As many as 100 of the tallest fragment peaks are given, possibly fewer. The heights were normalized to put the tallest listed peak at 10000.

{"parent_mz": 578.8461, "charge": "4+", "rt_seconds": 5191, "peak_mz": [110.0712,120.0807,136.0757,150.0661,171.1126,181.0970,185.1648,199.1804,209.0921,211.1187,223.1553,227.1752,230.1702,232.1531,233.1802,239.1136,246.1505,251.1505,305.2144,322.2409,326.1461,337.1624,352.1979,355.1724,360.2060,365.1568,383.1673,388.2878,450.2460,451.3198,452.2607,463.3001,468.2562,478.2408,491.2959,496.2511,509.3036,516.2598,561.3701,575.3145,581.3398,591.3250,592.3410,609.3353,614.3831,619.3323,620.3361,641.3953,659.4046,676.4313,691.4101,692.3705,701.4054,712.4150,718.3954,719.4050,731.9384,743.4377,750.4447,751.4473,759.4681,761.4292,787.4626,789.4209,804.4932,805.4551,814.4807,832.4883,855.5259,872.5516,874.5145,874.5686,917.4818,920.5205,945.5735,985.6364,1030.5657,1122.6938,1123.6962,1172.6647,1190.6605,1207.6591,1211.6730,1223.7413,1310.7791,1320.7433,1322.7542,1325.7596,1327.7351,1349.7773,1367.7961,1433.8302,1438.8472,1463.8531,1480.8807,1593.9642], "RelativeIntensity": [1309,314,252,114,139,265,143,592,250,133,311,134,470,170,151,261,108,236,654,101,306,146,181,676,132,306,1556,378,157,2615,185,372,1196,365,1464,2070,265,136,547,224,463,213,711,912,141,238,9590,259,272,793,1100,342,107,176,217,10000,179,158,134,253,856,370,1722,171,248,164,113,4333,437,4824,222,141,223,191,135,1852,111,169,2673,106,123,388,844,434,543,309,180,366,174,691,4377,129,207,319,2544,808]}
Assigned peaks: 451.3198 -> y1 | 676.4313 -> y3 | 759.4681 -> y4 | 872.5516 -> y5 | 985.6364 -> y6 | 1122.6938 -> y7 | 1223.7413 -> y8 | 1310.7791 -> y9 | 1367.7961 -> y10 | 1480.8807 -> y11 | 1593.9642 -> y12 | 491.2959 -> b1 | 620.3361 -> b2 | 719.4050 -> b3 | 832.4883 -> b4 | 945.5735 -> b5 | 1327.7351 -> b9 | 561.3701 -> y2-H2O | 659.4046 -> y3-NH3 | 855.5259 -> y5-NH3 | 1349.7773 -> y10-H2O | 1463.8531 -> y11-NH3 | 731.9384 -> y11-H2O^2+ | 814.4807 -> b4-H2O | 1172.6647 -> b8-H2O | 463.3001 -> a1 | 592.3410 -> a2 | 691.4101 -> a3 | 804.4932 -> a4 | 171.1126 -> int IG | 181.0970 -> int T(-18.01)P | 199.1804 -> int LI-CO | 211.1187 -> int TH-CO | 223.1553 -> int HI-CO | 227.1752 -> int LI | 239.1136 -> int TH | 251.1505 -> int HI | 326.1461 -> int STH | 352.1979 -> int THI | 383.1673 -> int GSTH | 110.0712 -> H immonium | 305.2144 -> whole tag
Peptide: (+304.21)-WEVLIGSTHILT(-18.01)PQK(+304.21), 90%
PTMs: a TMTpro tag on the N-terminus, dehydration on T12 and a TMTpro tag on K15
Elemental formula: C96[13C]14H176N22[15N]4O27
Calculated mass: 2311.3549 Da
Intensity explained: 73%
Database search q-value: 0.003
Protein match: Syntaxin-binding protein 1 (Stxbp1, P61765)
Stretches of unproven order: P13-Q14

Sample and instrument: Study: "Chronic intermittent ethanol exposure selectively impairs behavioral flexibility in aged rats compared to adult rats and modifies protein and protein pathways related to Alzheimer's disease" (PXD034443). The sample comes from Rattus norvegicus. Digestion enzyme: trypsin. Acquired on Q Exactive HF.